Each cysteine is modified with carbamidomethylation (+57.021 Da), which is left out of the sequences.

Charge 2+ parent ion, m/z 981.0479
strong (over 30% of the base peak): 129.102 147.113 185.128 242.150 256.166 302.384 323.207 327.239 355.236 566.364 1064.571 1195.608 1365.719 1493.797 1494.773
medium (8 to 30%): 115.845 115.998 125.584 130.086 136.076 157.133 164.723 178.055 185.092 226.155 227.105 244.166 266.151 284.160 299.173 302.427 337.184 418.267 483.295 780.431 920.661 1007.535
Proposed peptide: LAAVLGAGIMGGGIAYQSALK
Estimated confidence: 99%
Lower-ranked matches: none in contention
PTMs: none
Calculated mass: 1960.0816 Da
Precursor error: -0.2 ppm
Explained intensity: 60%
Bonds covered: 10 of 20
Precursor neutral mass: 1960.081 Da
Stretches of unproven order: L1-A2, G6-A7, G8-I9, G11-I14, A15-Q17, S18-L20
Ion assignments:
129.102	y1-H2O+
130.086	y1-NH3+
136.076	imm Y
147.113	y1+
157.133	a2+
185.128	b2+
242.150	internal-AAV
256.166	b3+
299.173	internal-LGAG
327.239	a4+
355.236	b4+
418.267	y4+
780.431	y7+
1064.571	y11+
1195.608	y12+
1365.719	y14+
1493.797	y16+

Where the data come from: Proteins were cut into peptides with trypsin. The experiment used Orbitrap Fusion as its mass spectrometer. Charge deconvolution was applied to those fragments whose charge was readable.